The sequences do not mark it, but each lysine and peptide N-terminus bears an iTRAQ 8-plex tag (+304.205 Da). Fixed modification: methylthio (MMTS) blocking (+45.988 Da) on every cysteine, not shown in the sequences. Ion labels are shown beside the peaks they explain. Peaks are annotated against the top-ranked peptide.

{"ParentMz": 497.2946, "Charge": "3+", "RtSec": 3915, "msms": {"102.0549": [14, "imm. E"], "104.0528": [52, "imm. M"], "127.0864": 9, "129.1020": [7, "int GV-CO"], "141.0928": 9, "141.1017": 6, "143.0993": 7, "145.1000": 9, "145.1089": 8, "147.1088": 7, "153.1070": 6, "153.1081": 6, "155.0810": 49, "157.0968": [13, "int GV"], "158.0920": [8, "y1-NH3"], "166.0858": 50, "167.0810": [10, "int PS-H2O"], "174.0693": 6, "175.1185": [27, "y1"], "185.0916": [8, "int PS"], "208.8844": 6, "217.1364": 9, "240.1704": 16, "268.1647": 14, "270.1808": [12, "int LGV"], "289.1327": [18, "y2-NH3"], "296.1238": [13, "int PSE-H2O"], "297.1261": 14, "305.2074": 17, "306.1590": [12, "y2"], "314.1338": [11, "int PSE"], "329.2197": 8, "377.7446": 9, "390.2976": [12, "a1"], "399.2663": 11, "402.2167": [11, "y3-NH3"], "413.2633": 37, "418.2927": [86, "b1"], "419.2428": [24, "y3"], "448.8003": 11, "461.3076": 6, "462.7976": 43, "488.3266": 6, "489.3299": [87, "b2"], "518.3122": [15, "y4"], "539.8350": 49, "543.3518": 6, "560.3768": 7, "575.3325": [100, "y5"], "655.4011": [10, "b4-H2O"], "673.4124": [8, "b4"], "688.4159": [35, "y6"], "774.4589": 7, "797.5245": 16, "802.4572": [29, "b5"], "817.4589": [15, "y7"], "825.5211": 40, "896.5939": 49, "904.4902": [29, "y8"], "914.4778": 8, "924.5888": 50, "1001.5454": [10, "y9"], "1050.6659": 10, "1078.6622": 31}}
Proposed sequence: IAPSELGVLMR 99%
PTMs: only the fixed ones
Formula: C59[13C]7H116N17[15N]O18S
Share of listed intensity explained: 51%
Stretches of unproven order: none

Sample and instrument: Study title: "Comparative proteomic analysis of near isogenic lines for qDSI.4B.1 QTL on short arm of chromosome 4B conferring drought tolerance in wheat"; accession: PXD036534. The sample was obtained from Triticum aestivum. Near-isogenic wheat lines differing at the drought tolerance QTL qDSI.4B.1 on chromosome 4BS (tolerant versus susceptible isolines) were grown under well-watered or drought stress conditions, and flag leaves were sampled 7 days after anthesis. Leaf proteomes were compared by iTRAQ 8-plex labelling to find proteins behind the tolerance, with three biological replicates. The sample: strain: near-isogenic line pair qDSI.4B.1-8; material: flag leaf; time: 7 days after anthesis; fraction: 8. The enzyme used for digestion was trypsin. The peptides were measured on Q Exactive HF.